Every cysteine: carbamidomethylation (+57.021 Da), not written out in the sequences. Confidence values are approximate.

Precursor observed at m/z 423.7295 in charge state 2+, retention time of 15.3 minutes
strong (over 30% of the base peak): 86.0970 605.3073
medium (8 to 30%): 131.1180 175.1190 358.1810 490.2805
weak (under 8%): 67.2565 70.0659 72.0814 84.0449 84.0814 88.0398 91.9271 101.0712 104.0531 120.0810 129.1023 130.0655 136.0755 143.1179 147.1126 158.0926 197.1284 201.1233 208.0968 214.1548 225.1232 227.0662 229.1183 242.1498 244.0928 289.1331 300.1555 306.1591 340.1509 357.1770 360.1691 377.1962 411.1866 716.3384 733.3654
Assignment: LQDLAMR
Confidence in the match: very high, 99%
Precursor error: +1.8 ppm
Share of listed intensity explained: 79%
Bonds covered: 6 of 6
Neutral mass: 845.444 Da
Annotation: 86.0970 [L/I immonium]; 605.3073 [y(5)]; 490.2805 [y(4)]; 175.1190 [y(1)]; 358.1810 [y(6)-H2O++]; 242.1498 [b(2)]; 377.1962 [y(3)]; 225.1232 [b(2)-NH3]; 716.3384 [y(6)-NH3]; 733.3654 [y(6)]; 201.1233 [int DL-CO]; 306.1591 [y(2)]; 357.1770 [b(3)]; 244.0928 [int QD]; 300.1555 [int DLA]; 340.1509 [b(3)-NH3]; 101.0712 [Q immonium]; 229.1183 [int DL]; 289.1331 [y(2)-NH3]; 360.1691 [y(3)-NH3]; 158.0926 [y(1)-NH3]; 214.1548 [a(2)]; 84.0449 [Q-NH3 immonium]; 104.0531 [M immonium]; 88.0398 [D immonium]

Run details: Conditions of this sample: organism: SEM1b microbial consortium (Ruminiclostridium thermocellum, Coprothermobacter proteolyticus, Methanothermobacter thermautotrophicus and others); material: cells from culture; medium: spruce cellulose medium; time: 13 h. Digest: trypsin. Data were collected with HCD fragmentation on Q Exactive.